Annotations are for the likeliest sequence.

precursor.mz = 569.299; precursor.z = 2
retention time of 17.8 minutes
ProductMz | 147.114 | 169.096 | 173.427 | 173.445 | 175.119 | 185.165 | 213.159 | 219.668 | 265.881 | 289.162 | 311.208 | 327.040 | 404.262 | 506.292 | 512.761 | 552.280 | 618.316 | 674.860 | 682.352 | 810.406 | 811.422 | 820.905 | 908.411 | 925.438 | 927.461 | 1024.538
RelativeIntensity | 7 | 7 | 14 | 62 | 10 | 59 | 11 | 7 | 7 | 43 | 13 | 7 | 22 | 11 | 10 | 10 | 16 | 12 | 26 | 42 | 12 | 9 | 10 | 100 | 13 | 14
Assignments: 175.119: y1 | 404.262: y3 | 682.352: y5 | 810.406: y7 | 925.438: y8 | 512.761: y9++ | 213.159: b2 | 908.411: y8-NH3 | 185.165: a2
Top candidate: IVDGAYDKTR - very high
Modified residues: none
Elemental formula: C49H80N14O17
Calculated monoisotopic mass: 1136.5826 Da
Matched intensity: 52%
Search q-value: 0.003
Neutral mass: 1136.583 Da
Residues the ladder does not order: G4-A5, Y6-D7, K8-T9

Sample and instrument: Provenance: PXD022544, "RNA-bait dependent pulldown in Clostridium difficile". Derived from Clostridioides difficile 630. Recorded for this sample: strain: 630; material: cell lysate; extract: RNA-bait pull-down eluate (streptavidin beads). Peptides were produced with trypsin as the protease. Instrument: Orbitrap Fusion (fragmentation by HCD).